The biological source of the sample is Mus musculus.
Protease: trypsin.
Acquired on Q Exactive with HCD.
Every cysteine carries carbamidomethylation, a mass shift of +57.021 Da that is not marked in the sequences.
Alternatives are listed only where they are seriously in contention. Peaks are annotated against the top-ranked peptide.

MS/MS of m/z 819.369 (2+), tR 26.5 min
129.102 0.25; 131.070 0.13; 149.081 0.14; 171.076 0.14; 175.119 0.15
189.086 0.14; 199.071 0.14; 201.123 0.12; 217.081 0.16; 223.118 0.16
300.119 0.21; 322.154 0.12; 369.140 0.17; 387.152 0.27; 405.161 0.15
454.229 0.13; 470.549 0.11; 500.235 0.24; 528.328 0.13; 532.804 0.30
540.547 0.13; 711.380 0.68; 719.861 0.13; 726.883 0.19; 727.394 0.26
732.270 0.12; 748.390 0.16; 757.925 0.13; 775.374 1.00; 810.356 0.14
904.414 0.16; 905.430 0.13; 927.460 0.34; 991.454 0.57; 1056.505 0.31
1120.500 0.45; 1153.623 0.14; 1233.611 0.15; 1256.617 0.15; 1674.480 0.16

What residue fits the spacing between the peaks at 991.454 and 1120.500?
Observed difference: 129.046. Matching residue: glutamate (E). Residue mass: 129.043.

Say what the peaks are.
175.119	y1
322.154	y2
775.374	y6
904.414	y7
991.454	y8
1120.500	y9
189.086	b2
405.161	b4
711.380	y6-CH4SO
1256.617	y11-CH4SO
171.076	b2-H2O
300.119	b3-H2O
387.152	b4-H2O
500.235	b5-H2O
810.356	precursor-H2O^2+
199.071	SE-H2O internal
201.123	SL internal
217.081	SE internal
454.229	PENL internal

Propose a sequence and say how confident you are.
TSESLESEPENLM[+15.9949]R
Confidence in the match: secure, 99%